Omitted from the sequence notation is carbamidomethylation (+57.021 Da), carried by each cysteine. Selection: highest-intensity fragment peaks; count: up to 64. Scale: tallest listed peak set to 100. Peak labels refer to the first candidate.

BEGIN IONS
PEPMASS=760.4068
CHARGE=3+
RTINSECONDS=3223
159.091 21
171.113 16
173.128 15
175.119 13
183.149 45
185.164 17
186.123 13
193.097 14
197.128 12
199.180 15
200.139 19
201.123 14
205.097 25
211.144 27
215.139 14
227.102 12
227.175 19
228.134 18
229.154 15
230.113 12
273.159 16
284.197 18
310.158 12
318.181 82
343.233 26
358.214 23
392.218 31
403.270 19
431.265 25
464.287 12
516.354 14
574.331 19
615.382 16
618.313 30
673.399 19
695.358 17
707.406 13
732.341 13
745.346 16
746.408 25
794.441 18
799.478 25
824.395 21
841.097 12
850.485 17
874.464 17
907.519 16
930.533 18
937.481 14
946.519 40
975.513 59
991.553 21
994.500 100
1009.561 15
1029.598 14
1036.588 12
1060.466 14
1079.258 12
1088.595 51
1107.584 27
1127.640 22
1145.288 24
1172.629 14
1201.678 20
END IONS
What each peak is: 464.287 = y4 | 695.358 = y6 +CA | 824.395 = y7 +E | 937.481 = y8 +L | 994.500 = y9 +G | 1107.584 = y10 +I | 227.102 = b2 +EP | 1009.561 = b11 | 1172.629 = b12 +Y | 707.406 = b7-H2O | 991.553 = b11-H2O
Potential peptides:
  EPGKTLVVGAGYIGLECAGFLK [90%]
Formula: C104H167N25O30S
Calculated monoisotopic mass: 2278.2031 Da
Explained intensity: 19%
Bonds covered: 8 of 21
From protein: Thioredoxin reductase 1, mitochondrial (Trxr1, P91938)
Residues whose order the peaks leave open: E1-P2, G3-G11, C17-A18, G19-K22
Further peaks fit a co-eluting peptide: FGLLLTQKPEPIY (2+), giving 205.097 = b2 | 318.181 = b3 | 392.218 = y3 | 431.265 = b4 | 618.313 = y5 | 746.408 = y6 | 874.464 = y7 | 975.513 = y8 | 1088.595 = y9 | 1127.640 = b10 | 1201.678 = y10

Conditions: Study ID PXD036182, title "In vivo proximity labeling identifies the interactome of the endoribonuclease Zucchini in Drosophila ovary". The sample was sourced from Drosophila melanogaster. The sample: material: ovary; genotype: transgenic Zucchini-TurboID; treatment: bait: Zucchini-TurboID; extract: streptavidin-enriched biotinylated peptides. Digestion of the proteins employed trypsin. How were the spectra acquired? On Orbitrap Eclipse, using HCD.